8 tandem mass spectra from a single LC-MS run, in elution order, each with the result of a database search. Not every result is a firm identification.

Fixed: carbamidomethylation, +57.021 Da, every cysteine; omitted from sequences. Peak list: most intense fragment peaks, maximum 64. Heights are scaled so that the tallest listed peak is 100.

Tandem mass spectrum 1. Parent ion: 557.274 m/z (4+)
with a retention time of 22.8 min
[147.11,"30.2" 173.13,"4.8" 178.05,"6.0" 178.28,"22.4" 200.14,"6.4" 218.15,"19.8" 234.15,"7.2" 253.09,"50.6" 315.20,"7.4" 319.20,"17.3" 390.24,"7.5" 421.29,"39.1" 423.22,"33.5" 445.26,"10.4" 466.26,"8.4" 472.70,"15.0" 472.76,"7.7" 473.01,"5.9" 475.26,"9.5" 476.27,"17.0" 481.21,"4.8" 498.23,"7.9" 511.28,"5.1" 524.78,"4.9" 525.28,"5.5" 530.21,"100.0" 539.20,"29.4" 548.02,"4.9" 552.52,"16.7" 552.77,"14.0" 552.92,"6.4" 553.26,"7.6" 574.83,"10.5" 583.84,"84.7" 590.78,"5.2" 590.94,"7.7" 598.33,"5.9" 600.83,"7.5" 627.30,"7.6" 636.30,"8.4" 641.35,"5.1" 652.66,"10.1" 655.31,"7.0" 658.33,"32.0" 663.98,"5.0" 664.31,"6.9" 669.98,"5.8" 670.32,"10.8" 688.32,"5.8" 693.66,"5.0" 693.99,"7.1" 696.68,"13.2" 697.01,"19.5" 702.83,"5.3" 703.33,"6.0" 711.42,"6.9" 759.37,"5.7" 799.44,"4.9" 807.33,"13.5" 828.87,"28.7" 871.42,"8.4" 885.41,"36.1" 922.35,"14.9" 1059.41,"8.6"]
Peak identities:
* 147.11 = y1
* 218.15 = y2
* 319.20 = y3
* 583.84 = y10++
* 641.35 = y11++
* 658.33 = y16+++
* 696.68 = y17+++
* 253.09 = b2
* 472.70 = b7++
* 1059.41 = b8
* 530.21 = b8++
* 828.87 = b13++
* 552.92 = b13+++
* 885.41 = b14++
* 636.30 = b15+++
* 669.98 = b16+++
* 693.66 = b17+++
* 200.14 = y2-H2O
* 574.83 = y10-H2O++
* 552.52 = precursor-H2O++++
* 552.77 = precursor-NH3++++
* 670.32 = b16+++ 13C
* 693.99 = b17+++ 13C
* 697.01 = y17+++ 13C
Peptide: HDQREYDDQRALEIHTAK via the M+1 peak - 99%
Calculated mass: 2224.0621 Da; Bonds covered: 9 of 17; Order not fixed by the main ion series: Q3-D7, Q9-E13

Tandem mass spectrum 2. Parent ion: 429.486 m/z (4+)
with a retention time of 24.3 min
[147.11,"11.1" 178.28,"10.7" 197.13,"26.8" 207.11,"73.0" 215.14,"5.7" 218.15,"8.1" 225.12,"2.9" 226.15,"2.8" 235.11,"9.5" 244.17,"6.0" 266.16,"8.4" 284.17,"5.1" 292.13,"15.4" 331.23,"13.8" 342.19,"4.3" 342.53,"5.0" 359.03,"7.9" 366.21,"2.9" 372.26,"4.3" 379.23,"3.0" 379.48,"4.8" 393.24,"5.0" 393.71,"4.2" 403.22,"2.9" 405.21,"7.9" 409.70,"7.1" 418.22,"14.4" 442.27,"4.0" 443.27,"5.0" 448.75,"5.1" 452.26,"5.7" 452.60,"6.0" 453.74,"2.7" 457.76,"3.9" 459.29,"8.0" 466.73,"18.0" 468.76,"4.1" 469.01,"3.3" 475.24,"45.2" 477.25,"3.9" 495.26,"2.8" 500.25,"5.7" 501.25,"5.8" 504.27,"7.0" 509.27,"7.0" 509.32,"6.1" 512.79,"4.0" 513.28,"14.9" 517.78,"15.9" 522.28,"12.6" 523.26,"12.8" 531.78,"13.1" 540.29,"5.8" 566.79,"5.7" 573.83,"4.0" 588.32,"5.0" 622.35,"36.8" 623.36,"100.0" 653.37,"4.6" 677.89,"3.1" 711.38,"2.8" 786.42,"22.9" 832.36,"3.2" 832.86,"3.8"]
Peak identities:
* 147.11 = y1
* 284.17 = y2
* 540.29 = y4
* 653.37 = y5
* 418.22 = b6++
* 475.24 = b7++
* 531.78 = b8++
* 588.32 = b9++
* 266.16 = y2-H2O
* 522.28 = y4-H2O
* 523.26 = y4-NH3
* 409.70 = b6-NH3++
* 466.73 = b7-NH3++
Peptide: (carb)-RRHNLDNLLQQHK - 75% or another sequence or form - 25%

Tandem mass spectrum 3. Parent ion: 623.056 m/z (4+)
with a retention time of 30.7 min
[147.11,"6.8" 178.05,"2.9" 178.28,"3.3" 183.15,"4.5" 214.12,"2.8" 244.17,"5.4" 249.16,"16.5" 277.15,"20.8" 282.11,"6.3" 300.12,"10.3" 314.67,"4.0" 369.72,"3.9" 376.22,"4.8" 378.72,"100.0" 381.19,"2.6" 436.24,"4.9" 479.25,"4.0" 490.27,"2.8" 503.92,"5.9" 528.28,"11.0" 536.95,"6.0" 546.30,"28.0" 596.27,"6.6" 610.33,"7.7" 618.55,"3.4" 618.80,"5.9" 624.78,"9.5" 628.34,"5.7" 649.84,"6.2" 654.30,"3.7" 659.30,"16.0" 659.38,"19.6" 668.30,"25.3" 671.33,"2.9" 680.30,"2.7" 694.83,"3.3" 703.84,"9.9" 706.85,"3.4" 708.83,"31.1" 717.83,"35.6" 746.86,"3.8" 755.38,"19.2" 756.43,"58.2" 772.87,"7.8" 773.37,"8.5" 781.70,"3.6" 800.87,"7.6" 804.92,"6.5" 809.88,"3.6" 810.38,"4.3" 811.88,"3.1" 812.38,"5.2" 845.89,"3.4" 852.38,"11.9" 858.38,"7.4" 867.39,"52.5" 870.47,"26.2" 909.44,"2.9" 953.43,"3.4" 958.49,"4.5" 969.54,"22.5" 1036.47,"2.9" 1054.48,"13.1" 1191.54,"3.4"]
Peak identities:
* 147.11 = y1
* 546.30 = y5
* 659.38 = y6
* 756.43 = y7
* 378.72 = y7++
* 436.24 = y8++
* 958.49 = y9
* 528.28 = y10++
* 649.84 = y13++
* 479.25 = y14+++
* 852.38 = b7
* 953.43 = b8
* 1054.48 = b9
* 1191.54 = b10
* 596.27 = b10++
* 624.78 = b11++
* 668.30 = b12++
* 717.83 = b13++
* 809.88 = b15++
* 867.39 = b16++
* 781.70 = b22+++
* 369.72 = y7-H2O++
* 1036.47 = b9-H2O
* 659.30 = b12-H2O++
* 708.83 = b13-H2O++
* 800.87 = b15-H2O++
* 858.38 = b16-H2O++
* 618.55 = precursor-H2O++++
* 618.80 = precursor-NH3++++
* 282.11 = int(PSD-H2O)
* 300.12 = int(PSD)
* 381.19 = int(HGSV)
* 610.33 = int(PLGRAD)
* 810.38 = b15++ 13C
Peptide: (carb)-TTRTFSDTTHGSVPSDPLGRADK - 65% or another sequence or form - 35%

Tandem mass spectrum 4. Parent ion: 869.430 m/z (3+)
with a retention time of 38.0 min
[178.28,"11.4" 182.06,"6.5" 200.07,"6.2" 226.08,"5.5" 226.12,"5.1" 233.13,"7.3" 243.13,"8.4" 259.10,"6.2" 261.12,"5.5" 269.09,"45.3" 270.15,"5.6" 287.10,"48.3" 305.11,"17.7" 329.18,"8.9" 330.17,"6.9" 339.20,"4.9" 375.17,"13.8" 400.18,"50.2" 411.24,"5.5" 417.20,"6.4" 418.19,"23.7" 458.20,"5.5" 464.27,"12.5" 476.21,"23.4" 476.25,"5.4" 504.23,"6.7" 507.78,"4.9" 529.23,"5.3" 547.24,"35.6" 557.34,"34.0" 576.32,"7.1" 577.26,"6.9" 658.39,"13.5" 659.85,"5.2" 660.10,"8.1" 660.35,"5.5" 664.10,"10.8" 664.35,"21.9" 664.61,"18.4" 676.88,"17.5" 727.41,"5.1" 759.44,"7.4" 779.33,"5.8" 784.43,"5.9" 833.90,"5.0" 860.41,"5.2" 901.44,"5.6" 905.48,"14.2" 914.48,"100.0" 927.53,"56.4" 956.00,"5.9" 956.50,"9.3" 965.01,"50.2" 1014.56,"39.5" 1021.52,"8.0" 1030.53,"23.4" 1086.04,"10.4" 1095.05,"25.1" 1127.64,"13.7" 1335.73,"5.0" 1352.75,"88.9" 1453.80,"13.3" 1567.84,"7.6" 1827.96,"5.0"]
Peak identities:
* 557.34 = y5
* 658.39 = y6
* 759.44 = y7
* 927.53 = y9
* 464.27 = y9++
* 1014.56 = y10
* 507.78 = y10++
* 1127.64 = y11
* 1352.75 = y13
* 676.88 = y13++
* 1453.80 = y14
* 727.41 = y14++
* 1567.84 = y15
* 784.43 = y15++
* 1827.96 = y17
* 914.48 = y17++
* 965.01 = y18++
* 1030.53 = y19++
* 1095.05 = y20++
* 305.11 = b3
* 418.19 = b4
* 547.24 = b5
* 779.33 = b7
* 1335.73 = y13-NH3
* 905.48 = y17-H2O++
* 956.00 = y18-H2O++
* 956.50 = y18-NH3++
* 1021.52 = y19-H2O++
* 1086.04 = y20-H2O++
* 200.07 = b2-H2O
* 287.10 = b3-H2O
* 400.18 = b4-H2O
* 529.23 = b5-H2O
* 226.12 = int(PQ)
* 233.13 = int(PY-CO)
* 243.13 = int(LE)
* 261.12 = int(PY)
* 270.15 = int(PAT)
* 329.18 = int(QLS)
* 330.17 = int(SLE)
* 339.20 = int(PQL)
* 375.17 = int(PYN)
* 411.24 = int(PANK)
* 417.20 = int(SSLE)
* 476.21 = int(TPYN)
Peptide: (carb)-SSSLEMTPYNTPQLSPATTPANKK - 90%
Calculated mass: 2605.2694 Da; Bonds covered: 14 of 23; Order not fixed by the main ion series: S1-S3, P8-Y9, P12-Q13, P16-A17, P20-K24

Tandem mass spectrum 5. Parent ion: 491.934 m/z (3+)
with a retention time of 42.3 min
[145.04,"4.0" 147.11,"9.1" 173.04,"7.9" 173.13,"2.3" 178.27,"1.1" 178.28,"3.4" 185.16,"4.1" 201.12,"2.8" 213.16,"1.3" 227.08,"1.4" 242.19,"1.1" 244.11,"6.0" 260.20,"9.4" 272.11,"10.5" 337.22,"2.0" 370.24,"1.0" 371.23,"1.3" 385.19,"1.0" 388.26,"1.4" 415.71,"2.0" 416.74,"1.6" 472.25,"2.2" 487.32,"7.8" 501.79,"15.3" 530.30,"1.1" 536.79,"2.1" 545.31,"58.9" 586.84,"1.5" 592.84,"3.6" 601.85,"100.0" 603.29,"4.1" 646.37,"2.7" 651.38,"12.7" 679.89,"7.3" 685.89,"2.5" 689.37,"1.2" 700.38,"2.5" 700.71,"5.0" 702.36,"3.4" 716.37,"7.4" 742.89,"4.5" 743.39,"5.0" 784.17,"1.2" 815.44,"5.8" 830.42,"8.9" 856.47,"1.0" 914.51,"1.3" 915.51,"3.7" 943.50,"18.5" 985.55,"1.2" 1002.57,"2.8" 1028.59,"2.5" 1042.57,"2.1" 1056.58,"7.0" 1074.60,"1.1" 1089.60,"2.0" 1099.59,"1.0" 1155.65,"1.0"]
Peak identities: no ion series assigned
Peptide: unknown

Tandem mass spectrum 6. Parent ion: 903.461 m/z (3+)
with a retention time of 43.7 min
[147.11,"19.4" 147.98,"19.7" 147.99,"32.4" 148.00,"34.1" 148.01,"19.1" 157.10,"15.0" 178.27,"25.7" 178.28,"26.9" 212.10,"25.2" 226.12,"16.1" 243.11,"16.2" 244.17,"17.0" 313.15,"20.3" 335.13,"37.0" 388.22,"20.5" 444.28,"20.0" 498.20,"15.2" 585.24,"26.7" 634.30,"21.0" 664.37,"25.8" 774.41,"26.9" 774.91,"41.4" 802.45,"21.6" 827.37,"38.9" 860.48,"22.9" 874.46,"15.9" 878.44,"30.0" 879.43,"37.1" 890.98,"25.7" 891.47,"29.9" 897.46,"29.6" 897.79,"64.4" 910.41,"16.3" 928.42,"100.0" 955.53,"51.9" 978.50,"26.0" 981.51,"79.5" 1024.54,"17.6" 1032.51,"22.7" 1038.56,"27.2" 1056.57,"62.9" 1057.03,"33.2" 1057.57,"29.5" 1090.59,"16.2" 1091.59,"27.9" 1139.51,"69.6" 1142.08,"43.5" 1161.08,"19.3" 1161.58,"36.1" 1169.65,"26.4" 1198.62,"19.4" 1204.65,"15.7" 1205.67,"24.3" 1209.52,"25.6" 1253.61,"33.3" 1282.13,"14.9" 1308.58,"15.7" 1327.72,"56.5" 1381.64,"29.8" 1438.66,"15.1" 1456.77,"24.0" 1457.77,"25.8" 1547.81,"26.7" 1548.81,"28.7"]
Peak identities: no ion series assigned
Peptide: no peptide assigned

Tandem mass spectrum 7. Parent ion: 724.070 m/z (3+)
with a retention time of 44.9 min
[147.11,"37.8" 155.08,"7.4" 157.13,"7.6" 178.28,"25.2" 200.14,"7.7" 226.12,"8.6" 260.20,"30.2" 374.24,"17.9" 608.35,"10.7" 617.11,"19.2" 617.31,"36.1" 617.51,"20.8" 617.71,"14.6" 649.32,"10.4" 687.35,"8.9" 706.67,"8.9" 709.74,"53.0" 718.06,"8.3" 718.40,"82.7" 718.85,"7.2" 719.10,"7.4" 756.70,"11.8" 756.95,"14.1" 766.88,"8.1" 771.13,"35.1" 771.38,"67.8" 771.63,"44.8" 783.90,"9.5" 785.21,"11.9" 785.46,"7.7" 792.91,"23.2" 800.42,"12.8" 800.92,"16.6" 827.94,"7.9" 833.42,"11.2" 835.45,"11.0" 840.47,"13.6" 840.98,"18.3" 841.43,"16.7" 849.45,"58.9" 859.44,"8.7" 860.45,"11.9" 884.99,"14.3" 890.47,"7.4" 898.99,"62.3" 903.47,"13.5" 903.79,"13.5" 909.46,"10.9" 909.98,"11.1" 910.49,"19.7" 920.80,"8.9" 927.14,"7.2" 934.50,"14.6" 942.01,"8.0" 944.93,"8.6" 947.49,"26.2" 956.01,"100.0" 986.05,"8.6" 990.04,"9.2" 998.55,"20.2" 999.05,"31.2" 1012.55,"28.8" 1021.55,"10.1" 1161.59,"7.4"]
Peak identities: no ion series assigned
Peptide: not identified

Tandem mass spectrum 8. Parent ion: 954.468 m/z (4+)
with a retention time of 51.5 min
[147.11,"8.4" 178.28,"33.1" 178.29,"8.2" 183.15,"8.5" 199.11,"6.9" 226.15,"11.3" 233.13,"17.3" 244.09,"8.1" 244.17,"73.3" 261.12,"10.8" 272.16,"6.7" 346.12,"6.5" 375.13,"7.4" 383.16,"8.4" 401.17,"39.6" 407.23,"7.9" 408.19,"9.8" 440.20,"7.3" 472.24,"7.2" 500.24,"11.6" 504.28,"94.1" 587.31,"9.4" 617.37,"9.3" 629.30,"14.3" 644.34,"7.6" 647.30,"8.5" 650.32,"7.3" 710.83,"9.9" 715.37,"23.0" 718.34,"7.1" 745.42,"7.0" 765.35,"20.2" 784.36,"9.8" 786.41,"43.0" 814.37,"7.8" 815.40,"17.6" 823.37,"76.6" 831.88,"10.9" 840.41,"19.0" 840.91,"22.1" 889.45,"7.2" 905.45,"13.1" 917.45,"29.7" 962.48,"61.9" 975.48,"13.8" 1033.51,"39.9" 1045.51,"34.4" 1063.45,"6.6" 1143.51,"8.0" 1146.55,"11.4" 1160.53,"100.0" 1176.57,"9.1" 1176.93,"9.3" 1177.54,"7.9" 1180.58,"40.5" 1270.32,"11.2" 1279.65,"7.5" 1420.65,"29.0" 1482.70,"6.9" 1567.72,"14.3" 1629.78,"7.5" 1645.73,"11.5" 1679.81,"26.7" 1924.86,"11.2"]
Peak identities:
* 147.11 = y1
* 244.17 = y2
* 407.23 = y3
* 504.28 = y4
* 617.37 = y5
* 745.42 = y6
* 905.45 = y7
* 962.48 = y8
* 1033.51 = y9
* 1180.58 = y10
* 1279.65 = y11
* 1679.81 = y15
* 840.41 = y15++
* 587.31 = b5
* 715.37 = b6
* 786.41 = b7
* 917.45 = b8
* 1045.51 = b9
* 1160.53 = b10
* 629.30 = b11++
* 1420.65 = b12
* 710.83 = b12++
* 1567.72 = b13
* 784.36 = b13++
* 840.91 = b14++
* 1924.86 = b16
* 226.15 = y2-H2O
* 1143.51 = b10-NH3
* 889.45 = a8
* 199.11 = int(PT)
* 233.13 = int(PY-CO)
* 244.09 = int(QD)
* 261.12 = int(PY)
* 346.12 = int(GCQ)
* 375.13 = int(MQD)
* 401.17 = int(PTSD)
* 408.19 = int(PYF)
* 500.24 = int(PTSDV)
* 647.30 = int(PTSDVF)
* 650.32 = int(PYFLE)
* 765.35 = int(PYFLED)
Peptide: RITSEQAMQDPYFLEDPLPTSDVFAGCQIPYPK via the M+1 peak - 90%
Calculated mass: 3812.8066 Da; Bonds covered: 23 of 32; Order not fixed by the main ion series: R1-E5, E15-D16, P17-L18, P19-D22

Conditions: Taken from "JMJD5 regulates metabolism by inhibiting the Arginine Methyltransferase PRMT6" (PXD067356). Organisms in this study: Homo sapiens and Mus musculus. PAC digest on HILIC beads (KingFisher) with trypsin; nanoLC on 25 cm Aurora C18 column, 70 min gradient; Orbitrap Fusion Lumos, DIA mode (45 windows). Sample details: genotype: JMJD5 catalytically dead mutant. The digestion used trypsin. Mass spectrometer Orbitrap Fusion Lumos, fragmentation HCD.